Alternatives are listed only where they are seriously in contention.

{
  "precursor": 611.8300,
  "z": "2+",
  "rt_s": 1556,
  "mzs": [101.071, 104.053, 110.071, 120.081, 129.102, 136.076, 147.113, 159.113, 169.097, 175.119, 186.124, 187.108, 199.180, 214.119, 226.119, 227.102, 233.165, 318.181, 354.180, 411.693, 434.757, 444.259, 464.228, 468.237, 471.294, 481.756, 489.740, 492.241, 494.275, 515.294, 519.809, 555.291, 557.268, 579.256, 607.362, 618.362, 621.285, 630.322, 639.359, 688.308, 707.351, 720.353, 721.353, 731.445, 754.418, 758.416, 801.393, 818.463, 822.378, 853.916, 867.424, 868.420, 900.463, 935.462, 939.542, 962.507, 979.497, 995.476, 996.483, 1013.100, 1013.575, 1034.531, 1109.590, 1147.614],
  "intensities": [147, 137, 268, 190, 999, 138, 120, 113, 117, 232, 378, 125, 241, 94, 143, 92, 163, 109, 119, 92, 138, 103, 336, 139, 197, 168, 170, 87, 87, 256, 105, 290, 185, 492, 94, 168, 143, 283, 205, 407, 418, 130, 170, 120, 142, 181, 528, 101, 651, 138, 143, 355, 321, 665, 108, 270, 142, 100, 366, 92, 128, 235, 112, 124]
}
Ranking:
#1 IFGFKDAPTAR - good
PTMs: none
Elemental formula: C57H87N15O15
Calculated monoisotopic mass: 1221.6506 Da
Precursor mass error: -4.2 ppm
Intensity explained: 16%
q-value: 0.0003
Protein: Glycoside hydrolase family 31 (Amuc_1008, B2UQU9)
Taxon: Akkermansia muciniphila
Assigned peaks:
F immonium: 120.081
y1: 175.119
a2: 233.165
b3: 318.181
y4: 444.259
y9(2+): 481.756
y5: 515.294
y10(2+): 555.291
y6: 630.322
y7: 758.416
y9: 962.507

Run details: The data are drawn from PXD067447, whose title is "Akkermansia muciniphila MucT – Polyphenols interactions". This sample is of Akkermansia muciniphila ATCC BAA-835 origin. enzyme=trypsin. Run on Orbitrap Exploris 480, fragmented with HCD.